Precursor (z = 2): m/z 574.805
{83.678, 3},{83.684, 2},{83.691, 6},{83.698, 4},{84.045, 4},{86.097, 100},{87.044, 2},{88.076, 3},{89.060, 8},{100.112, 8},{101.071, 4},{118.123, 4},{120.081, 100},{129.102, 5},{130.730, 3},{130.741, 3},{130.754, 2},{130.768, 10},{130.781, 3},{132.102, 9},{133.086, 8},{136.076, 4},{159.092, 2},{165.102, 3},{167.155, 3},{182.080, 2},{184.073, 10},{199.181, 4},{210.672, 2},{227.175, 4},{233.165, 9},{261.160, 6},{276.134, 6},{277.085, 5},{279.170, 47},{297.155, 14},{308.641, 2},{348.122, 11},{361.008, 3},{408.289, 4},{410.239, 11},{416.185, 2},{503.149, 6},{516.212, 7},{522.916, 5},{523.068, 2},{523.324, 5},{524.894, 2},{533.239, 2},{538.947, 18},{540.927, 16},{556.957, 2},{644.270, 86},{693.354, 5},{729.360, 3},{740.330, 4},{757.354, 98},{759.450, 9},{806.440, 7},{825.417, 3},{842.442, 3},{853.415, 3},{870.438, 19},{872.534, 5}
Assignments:
  132.102 y1 +L
  279.170 y2 +F
  277.085 b2 +M(ox)E
  348.122 b3 +A
  516.212 b5 +PA
  644.270 b6 +Q
  757.354 b7 +L
  870.438 b8 +L
  261.160 y2-H2O
  693.354 b7-CH4SO
  740.330 b7-NH3
  806.440 b8-CH4SO
  853.415 b8-NH3
  729.360 a7
  842.442 a8
  199.181 internal LL-CO
  227.175 internal LL
  297.155 internal PAQ
  410.239 internal PAQL
  523.324 internal PAQLL
  84.045 Imm-E-H2O
  86.097 Imm-L/I
  101.071 Imm-Q
  120.081 Imm-F
Plausible peptides:
- M(ox)EAPAQLLFL	0.99
Explained intensity: 74%
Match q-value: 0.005
Precursor neutral mass: 1147.595 Da
Stretches of unproven order: M1-E2, P4-A5

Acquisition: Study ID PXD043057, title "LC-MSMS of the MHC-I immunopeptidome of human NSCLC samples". The sample derives from Homo sapiens. Recorded for this sample: material: lung tumor tissue; clinical group: non-small cell lung carcinoma; extract: MHC class I immunoprecipitation (W6/32), eluted peptides. Digestion: none; peptides measured without protease treatment. Instrument used: orbitrap.